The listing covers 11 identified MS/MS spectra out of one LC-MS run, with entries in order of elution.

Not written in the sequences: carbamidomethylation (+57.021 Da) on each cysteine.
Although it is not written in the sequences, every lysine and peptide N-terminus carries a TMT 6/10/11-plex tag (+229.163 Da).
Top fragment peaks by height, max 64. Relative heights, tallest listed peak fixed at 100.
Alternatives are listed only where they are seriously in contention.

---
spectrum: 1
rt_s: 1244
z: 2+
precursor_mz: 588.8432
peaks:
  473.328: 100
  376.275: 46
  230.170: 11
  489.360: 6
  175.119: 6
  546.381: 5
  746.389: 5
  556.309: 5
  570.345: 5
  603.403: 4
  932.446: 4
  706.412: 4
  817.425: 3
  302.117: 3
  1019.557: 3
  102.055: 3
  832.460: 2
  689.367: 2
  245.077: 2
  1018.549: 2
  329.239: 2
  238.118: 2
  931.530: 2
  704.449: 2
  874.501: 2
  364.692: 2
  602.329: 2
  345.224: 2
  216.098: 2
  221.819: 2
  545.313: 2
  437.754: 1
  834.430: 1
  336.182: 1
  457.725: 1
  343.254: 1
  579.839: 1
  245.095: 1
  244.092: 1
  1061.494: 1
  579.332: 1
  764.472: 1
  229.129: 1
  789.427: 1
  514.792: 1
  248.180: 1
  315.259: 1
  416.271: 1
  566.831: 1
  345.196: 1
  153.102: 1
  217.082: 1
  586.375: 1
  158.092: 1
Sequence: LTSATEVAR (probable)
Elemental formula: C47[13C]4H90N13[15N]O17; Monoisotopic mass: 1175.6713 Da; Backbone bonds with an ion: 4 of 8; Stretches of unproven order: T2-E6
Annotated peaks: 175.119 y1 +R, 345.224 y3 +VA, 834.430 y8, 343.254 b1 +L, 832.460 b6, 931.530 b7 +V, 158.092 y1-NH3, 229.129 y2-NH3, 315.259 a1, 579.839 parent-H2O^2, 102.055 immonium E, 230.170 cleaved tag

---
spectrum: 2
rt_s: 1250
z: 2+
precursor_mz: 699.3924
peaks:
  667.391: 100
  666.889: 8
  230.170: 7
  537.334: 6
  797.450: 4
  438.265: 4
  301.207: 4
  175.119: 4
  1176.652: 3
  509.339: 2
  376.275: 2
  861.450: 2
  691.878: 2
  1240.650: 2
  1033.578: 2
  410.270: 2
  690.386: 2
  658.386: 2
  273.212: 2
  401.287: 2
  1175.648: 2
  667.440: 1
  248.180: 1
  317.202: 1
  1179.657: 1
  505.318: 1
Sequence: AHVPM(ox)SEILR (confident)
Elemental formula: C58[13C]4H105N16[15N]O17S; Monoisotopic mass: 1396.7700 Da; Backbone bonds with an ion: 5 of 9; Stretches of unproven order: P4-E7
Annotated peaks: 175.119 y1 +R, 401.287 y3 +IL, 861.450 y7, 301.207 b1 +A, 438.265 b2 +H, 537.334 b3 +V, 797.450 y7-CH4SO, 1033.578 y9-CH4SO, 273.212 a1, 410.270 a2, 509.339 a3, 667.391 parent-CH4SO^2, 690.386 parent-H2O^2, 230.170 cleaved tag

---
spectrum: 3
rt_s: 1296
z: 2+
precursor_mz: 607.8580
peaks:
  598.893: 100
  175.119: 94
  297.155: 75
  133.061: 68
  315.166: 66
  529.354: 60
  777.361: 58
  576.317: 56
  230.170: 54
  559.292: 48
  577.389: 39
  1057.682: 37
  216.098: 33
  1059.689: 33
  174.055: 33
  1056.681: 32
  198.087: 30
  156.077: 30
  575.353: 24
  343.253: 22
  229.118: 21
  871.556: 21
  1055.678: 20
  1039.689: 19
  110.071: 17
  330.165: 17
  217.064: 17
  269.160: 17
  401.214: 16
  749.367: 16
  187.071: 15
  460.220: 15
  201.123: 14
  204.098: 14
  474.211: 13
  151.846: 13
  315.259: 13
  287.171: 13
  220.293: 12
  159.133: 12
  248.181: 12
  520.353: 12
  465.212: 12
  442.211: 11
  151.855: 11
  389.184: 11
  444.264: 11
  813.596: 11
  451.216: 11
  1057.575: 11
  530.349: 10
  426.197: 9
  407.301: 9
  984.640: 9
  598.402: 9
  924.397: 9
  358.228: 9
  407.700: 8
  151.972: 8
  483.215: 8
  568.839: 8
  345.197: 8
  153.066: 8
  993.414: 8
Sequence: QLSANSPLR (probable)
Elemental formula: C49[13C]4H92N15[15N]O16; Monoisotopic mass: 1213.6982 Da; Backbone bonds with an ion: 2 of 8; Stretches of unproven order: L2-L8
Annotated peaks: 175.119 y1 +R, 358.228 b1 +Q, 530.349 a3, 230.170 cleaved tag

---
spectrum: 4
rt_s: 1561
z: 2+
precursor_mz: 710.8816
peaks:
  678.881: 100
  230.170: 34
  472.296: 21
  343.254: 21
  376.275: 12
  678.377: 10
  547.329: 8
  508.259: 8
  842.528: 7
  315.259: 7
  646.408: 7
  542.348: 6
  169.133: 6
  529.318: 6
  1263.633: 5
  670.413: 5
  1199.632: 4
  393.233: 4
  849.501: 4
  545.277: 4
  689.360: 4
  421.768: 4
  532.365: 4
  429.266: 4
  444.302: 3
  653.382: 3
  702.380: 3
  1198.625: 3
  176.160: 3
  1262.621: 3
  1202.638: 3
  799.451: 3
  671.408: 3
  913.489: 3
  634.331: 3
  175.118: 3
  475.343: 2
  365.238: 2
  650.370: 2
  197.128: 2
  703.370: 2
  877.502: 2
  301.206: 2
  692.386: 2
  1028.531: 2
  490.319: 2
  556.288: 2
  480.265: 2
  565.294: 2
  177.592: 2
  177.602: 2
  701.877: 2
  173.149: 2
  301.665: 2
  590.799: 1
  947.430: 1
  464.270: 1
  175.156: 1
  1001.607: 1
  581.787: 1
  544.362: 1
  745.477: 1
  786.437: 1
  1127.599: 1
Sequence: YDM(ox)IYNK (probable)
Elemental formula: C59[13C]8H103N11[15N]2O18S; Monoisotopic mass: 1419.7474 Da; Backbone bonds with an ion: 5 of 6; Stretches of unproven order: M3-I4
Annotated peaks: 376.275 y1 +K, 490.319 y2 +N, 653.382 y3 +Y, 913.489 y5 +M(ox)I, 1028.531 y6 +D, 393.233 b1 +Y, 508.259 b2 +D, 849.501 y5-CH4SO, 365.238 a1, 480.265 a2, 678.881 parent-CH4SO^2, 701.877 parent-H2O^2, 230.170 cleaved tag, 702.380 parent-H2O^2+i

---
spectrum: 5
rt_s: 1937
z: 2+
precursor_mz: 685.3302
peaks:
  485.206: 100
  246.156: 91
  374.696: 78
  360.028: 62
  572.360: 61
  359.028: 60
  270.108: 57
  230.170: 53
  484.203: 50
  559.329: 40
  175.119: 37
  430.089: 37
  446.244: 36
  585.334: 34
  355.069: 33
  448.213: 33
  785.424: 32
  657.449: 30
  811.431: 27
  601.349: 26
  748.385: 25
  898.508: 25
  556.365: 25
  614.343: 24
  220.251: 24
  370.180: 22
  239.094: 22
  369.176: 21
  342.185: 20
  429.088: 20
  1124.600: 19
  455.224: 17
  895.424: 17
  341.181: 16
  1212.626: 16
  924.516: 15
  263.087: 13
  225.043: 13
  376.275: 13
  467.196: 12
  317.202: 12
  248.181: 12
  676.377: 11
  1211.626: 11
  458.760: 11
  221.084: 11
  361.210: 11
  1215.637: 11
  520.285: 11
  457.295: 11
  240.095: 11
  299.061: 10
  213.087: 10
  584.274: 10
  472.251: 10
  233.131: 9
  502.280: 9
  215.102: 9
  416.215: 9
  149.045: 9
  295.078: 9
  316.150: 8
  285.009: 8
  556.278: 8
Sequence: ASNVM(ox)M(ox)IVDE (probable)
Elemental formula: C53[13C]4H97N12[15N]O21S2; Monoisotopic mass: 1368.6468 Da; Backbone bonds with an ion: 5 of 9; Stretches of unproven order: A1-N3, I7-V8, D9-E10
Annotated peaks: 263.087 y2 +DE, 502.280 b3 +ASN, 601.349 b4 +V, 748.385 b5 +M(ox), 895.424 b6 +M(ox), 230.170 cleaved tag
Likely interfering peptide: SELPELPEAR [z=2] - 175.119 y1, 246.156 y2, 446.244 b2, 472.251 y4, 559.329 b3, 585.334 y5, 785.424 b5, 811.431 y7, 898.508 b6, 924.516 y8, 1124.600 b8

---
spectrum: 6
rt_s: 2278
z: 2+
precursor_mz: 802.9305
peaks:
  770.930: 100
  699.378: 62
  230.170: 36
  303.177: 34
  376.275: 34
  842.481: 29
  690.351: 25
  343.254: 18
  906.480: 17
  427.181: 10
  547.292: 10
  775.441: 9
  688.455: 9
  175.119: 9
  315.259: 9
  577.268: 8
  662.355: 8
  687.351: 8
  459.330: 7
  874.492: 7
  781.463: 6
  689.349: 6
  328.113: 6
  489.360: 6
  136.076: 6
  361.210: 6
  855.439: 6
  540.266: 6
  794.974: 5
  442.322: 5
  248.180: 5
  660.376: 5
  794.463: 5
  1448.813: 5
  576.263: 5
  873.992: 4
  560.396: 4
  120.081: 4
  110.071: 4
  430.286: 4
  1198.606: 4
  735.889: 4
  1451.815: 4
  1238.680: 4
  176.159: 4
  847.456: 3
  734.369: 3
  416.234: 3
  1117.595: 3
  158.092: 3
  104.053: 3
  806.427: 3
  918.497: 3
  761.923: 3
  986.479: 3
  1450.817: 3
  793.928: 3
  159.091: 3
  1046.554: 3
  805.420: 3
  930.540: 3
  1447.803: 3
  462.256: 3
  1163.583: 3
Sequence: ISM(ox)LTDPALDAGR (probable)
Elemental formula: C65[13C]4H118N17[15N]O23S; Monoisotopic mass: 1603.8442 Da; Backbone bonds with an ion: 5 of 12; Stretches of unproven order: M3-D6, P7-D10, A11-G12
Annotated peaks: 175.119 y1 +R, 303.177 y3 +AG, 699.378 y7, 343.254 b1 +I, 430.286 b2 +S, 906.480 b6, 158.092 y1-NH3, 1198.606 y12-CH4SO, 842.481 b6-CH4SO, 1238.680 b10-CH4SO, 315.259 a1, 770.930 parent-CH4SO^2, 793.928 parent-H2O^2, 104.053 immonium M, 230.170 cleaved tag
Likely interfering peptide: MTGSQLAQALK [z=2] - 376.275 y1, 462.256 b2, 489.360 y2, 560.396 y3, 688.455 y4, 734.369 b5, 847.456 b6, 918.497 b7, 1046.554 b8

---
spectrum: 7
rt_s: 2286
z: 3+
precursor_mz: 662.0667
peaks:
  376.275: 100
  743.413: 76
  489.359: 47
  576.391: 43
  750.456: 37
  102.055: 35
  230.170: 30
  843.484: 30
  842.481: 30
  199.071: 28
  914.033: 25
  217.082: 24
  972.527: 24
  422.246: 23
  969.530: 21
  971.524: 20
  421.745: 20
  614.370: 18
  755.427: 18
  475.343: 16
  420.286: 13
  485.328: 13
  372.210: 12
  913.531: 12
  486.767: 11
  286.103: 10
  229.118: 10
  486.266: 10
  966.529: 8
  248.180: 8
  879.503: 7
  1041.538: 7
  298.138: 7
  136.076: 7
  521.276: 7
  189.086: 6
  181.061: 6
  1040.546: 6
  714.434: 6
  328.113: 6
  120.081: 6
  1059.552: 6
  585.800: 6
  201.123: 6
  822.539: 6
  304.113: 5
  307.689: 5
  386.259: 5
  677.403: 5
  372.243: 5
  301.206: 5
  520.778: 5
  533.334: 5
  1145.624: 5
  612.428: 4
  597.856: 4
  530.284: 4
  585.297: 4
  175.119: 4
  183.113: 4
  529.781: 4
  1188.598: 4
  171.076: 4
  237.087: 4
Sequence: GVLLARPEELSDVK (confident)
Elemental formula: C83[13C]8H156N20[15N]2O26; Monoisotopic mass: 1983.1770 Da; Backbone bonds with an ion: 8 of 13; Stretches of unproven order: G1-V2, A5-R6, P7-E8, S11-D12
Annotated peaks: 376.275 y1 +K, 475.343 y2 +V, 677.403 y4 +SD, 1145.624 y8, 386.259 b2 +GV, 612.428 b4 +LL, 420.286 b6^2 +AR, 533.334 b8^2 +PE, 597.856 b9^2 +E, 755.427 b12^2 +LSD, 822.539 b6-NH3, 102.055 immonium E, 230.170 cleaved tag

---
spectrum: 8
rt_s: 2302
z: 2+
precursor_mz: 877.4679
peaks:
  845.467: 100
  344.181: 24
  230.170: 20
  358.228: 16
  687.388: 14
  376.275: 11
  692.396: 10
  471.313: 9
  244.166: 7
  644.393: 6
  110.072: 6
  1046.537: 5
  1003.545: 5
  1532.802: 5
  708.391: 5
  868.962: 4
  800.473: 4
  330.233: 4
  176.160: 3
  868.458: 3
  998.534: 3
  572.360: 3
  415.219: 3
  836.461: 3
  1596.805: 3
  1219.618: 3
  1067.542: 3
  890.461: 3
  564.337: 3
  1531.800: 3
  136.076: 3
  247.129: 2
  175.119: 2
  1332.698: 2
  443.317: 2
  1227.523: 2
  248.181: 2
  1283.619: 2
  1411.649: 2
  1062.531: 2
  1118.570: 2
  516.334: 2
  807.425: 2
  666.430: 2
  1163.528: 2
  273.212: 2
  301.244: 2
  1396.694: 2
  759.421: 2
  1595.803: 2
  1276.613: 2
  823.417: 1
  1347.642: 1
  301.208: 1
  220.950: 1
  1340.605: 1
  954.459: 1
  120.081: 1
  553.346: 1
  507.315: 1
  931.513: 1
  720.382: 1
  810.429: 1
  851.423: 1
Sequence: QITDLM(ox)DGAGMK (probable); QITDLMDGAGM(ox)K (unlikely)
Elemental formula: C68[13C]8H130N16[15N]2O24S2; Monoisotopic mass: 1752.9156 Da; Backbone bonds with an ion: 10 of 11; Stretches of unproven order: G8-A9
Annotated peaks (top candidate): 376.275 y1 +K, 507.315 y2 +M, 564.337 y3 +G, 692.396 y5 +GA, 807.425 y6 +D, 954.459 y7 +M(ox), 1067.542 y8 +L, 1283.619 y10 +TD, 1396.694 y11 +I, 358.228 b1 +Q, 471.313 b2 +I, 572.360 b3 +T, 687.388 b4 +D, 800.473 b5 +L, 1062.531 b7 +M(ox)D, 890.461 y7-CH4SO, 1003.545 y8-CH4SO, 1118.570 y9-CH4SO, 1219.618 y10-CH4SO, 1332.698 y11-CH4SO, 998.534 b7-CH4SO, 330.233 a1, 443.317 a2, 845.467 parent-CH4SO^2, 868.458 parent-H2O^2, 230.170 cleaved tag, 868.962 parent-H2O^2+i

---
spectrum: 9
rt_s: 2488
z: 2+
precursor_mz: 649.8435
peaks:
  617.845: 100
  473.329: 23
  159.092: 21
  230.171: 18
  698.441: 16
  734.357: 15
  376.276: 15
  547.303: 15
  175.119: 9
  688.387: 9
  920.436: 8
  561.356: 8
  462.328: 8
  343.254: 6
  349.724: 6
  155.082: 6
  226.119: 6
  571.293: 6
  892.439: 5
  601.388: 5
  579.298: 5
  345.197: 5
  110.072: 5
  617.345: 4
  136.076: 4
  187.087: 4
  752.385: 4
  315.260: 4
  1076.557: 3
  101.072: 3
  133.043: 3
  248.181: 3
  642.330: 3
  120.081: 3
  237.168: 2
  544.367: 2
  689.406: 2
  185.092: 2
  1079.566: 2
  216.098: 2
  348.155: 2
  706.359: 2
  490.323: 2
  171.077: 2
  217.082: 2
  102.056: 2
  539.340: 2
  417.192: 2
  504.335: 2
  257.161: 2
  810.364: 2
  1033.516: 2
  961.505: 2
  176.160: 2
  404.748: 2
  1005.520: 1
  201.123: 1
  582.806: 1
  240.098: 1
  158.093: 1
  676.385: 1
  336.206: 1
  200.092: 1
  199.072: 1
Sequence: LFM(ox)DICVR (probable)
Elemental formula: C54[13C]4H96N13[15N]O15S2; Monoisotopic mass: 1297.6726 Da; Backbone bonds with an ion: 4 of 7; Stretches of unproven order: M3-D4, I5-V7
Annotated peaks: 175.119 y1 +R, 547.303 y4 +ICV, 343.254 b1 +L, 490.323 b2 +F, 752.385 b4 +M(ox)D, 158.093 y1-NH3, 257.161 y2-NH3, 417.192 y3-NH3, 892.439 y7-CH4SO, 688.387 b4-CH4SO, 961.505 b6-CH4SO, 315.260 a1, 462.328 a2, 617.845 parent-CH4SO^2, 120.081 immonium F, 133.043 immonium C(cam), 230.171 cleaved tag

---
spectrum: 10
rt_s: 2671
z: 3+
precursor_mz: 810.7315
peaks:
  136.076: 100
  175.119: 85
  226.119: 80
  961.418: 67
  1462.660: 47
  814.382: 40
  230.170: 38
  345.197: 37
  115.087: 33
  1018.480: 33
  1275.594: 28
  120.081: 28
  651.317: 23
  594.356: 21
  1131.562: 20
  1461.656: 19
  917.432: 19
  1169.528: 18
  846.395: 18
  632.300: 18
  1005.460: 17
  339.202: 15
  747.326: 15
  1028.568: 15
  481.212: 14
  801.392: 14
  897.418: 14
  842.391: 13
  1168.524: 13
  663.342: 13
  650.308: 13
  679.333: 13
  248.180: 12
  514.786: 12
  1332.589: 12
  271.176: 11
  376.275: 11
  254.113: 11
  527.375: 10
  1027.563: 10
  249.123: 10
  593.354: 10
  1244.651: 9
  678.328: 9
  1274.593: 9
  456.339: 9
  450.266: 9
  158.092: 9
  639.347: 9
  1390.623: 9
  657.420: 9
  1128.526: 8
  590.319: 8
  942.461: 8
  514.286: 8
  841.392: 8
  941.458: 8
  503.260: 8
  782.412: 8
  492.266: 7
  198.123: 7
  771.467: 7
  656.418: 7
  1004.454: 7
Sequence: EYEYM(ox)PQLLTAVDEVNDR (confident)
Elemental formula: C103[13C]4H165N24[15N]O37S; Monoisotopic mass: 2429.1623 Da; Backbone bonds with an ion: 12 of 17; Stretches of unproven order: E1-E3, P6-Q7, V15-D17
Annotated peaks: 175.119 y1 +R, 503.260 y4 +VND, 632.300 y5 +E, 747.326 y6 +D, 846.395 y7 +V, 917.432 y8 +A, 1018.480 y9 +T, 1131.562 y10 +L, 1244.651 y11 +L, 651.317 b3 +EYE, 814.382 b4 +Y, 961.418 b5 +M(ox), 158.092 y1-NH3, 897.418 b5-CH4SO, 1168.524 b7-H2O, 339.202 internal PQL, 136.076 immonium Y, 230.170 cleaved tag, 1169.528 b7-H2O+i

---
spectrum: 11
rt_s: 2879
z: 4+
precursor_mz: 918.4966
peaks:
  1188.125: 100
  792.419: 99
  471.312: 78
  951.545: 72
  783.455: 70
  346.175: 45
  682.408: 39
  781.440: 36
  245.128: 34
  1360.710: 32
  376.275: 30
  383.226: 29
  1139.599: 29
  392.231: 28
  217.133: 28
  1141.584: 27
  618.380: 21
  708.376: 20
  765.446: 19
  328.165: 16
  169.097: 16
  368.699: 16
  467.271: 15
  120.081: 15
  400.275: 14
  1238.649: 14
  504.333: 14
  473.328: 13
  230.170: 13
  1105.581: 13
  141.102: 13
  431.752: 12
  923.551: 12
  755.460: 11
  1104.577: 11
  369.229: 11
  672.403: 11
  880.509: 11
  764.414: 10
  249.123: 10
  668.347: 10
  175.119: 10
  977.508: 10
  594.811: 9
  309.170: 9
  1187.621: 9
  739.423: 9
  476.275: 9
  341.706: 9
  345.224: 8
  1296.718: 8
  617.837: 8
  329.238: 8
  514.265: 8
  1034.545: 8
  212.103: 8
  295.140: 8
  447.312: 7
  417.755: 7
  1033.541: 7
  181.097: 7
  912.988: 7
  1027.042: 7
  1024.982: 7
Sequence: VAAPNTPAPFTPPQVEYYKPGAEDVVEAVR (confident)
Elemental formula: C163[13C]8H262N38[15N]2O49; Monoisotopic mass: 3669.9448 Da; Backbone bonds with an ion: 17 of 29; Stretches of unproven order: P4-N5, P9-F10, P13-Q14, Y17-K19, P20-D24, V25-E27, A28-V29
Annotated peaks: 175.119 y1 +R, 345.224 y3 +AV, 672.403 y6 +VVE, 1141.584 y11, 912.988 y14^2 +YYK, 977.508 y15^2 +E, 1027.042 y16^2 +V, 1139.599 y18^2 +PQ, 1188.125 y19^2 +P, 792.419 y19^3, 1238.649 y20^2 +T, 1360.710 y22^2 +PF, 329.238 b1 +V, 400.275 b2 +A, 471.312 b3 +A, 682.408 b5 +PN, 783.455 b6 +T, 880.509 b7 +P, 951.545 b8 +A, 1296.718 b11 +PFT, 765.446 b6-H2O, 755.460 a6, 923.551 a8, 141.102 internal AP-CO, 169.097 internal AP, 212.103 internal PN, 217.133 internal PF-CO, 245.128 internal PF, 249.123 internal FT, 328.165 internal PFT-H2O, 346.175 internal PFT, 514.265 internal PAPFT, 618.380 internal YKP, 781.440 internal YYKP, 120.081 immonium F, 230.170 cleaved tag

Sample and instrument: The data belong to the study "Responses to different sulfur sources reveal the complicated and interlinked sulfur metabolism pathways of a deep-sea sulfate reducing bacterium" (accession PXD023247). Sample: Oceanidesulfovibrio marinus. A sulfate-reducing bacterium isolated from deep-sea cold seep sediment was grown in sulfate-reducing medium with different added sulfur sources (sulfate, thiosulfate, sulfite, sulfide) or incubated in situ at a cold seep versus the laboratory, and its proteome was compared by TMT-labelled quantitative proteomics. The runs are high-pH reverse-phase fractions of a pooled TMT-labelled peptide mixture. The sample: run type: fraction series; strain: CS1; material: cells. Cleaved with trypsin. Peptides were fragmented with HCD and the spectra were recorded on Q Exactive Plus.